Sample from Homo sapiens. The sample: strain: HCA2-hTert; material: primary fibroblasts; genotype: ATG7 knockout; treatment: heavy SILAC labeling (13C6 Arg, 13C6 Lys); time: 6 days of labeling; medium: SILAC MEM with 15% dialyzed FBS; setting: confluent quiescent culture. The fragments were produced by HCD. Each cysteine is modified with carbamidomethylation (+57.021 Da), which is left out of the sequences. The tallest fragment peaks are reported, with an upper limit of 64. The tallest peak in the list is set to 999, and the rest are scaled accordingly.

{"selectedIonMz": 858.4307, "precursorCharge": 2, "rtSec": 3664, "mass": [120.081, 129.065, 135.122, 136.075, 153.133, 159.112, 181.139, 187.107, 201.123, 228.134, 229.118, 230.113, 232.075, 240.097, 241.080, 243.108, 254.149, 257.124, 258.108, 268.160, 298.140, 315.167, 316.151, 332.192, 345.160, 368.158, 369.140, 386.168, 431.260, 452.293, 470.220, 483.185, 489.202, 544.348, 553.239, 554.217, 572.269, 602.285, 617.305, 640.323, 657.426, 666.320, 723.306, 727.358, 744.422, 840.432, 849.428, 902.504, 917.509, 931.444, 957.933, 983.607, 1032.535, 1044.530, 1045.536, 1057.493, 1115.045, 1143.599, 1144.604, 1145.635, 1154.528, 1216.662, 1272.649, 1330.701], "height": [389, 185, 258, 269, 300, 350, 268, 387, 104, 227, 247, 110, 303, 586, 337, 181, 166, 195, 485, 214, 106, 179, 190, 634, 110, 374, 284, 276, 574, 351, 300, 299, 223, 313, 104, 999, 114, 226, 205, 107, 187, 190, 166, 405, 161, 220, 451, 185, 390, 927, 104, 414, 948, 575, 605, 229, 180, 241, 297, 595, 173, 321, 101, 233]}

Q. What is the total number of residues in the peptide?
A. 15 residues long.

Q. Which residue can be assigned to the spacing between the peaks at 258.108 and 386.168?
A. The gap comes to 128.060. The residue that fits is glutamine (Q), residue mass 128.059.

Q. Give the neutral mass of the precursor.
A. Computed: 1714.847 Da. Method: (m/z − 1.00728) × 2.

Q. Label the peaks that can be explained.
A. y3 332.19, y4 431.26, y5 544.35, y6 657.43, y8 917.51, y9 1032.54, y10 1145.64, y11 1216.66, y12 1330.70, b2 258.11, b3 386.17, y2-NH3 201.12, y3-NH3 315.17, b2-H2O 240.10, b2-NH3 241.08, b3-H2O 368.16, b3-NH3 369.14, b4-NH3 483.19, b5-H2O 553.24, b5-NH3 554.22, b6-H2O 666.32, b10-H2O 1154.53, a2 230.11, parent-H2O++ 849.43, ID internal 229.12, QN internal 243.11, IDME internal 489.20

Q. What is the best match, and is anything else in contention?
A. QEQNAIDMEIIVNAK, firm

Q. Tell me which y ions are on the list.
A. y3, y4, y5, y6, y8, y9, y10, y11 and y12.

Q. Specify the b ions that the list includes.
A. b2 and b3.

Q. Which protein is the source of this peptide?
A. UTP--glucose-1-phosphate uridylyltransferase (UGP2, Q16851), residues 343 to 357.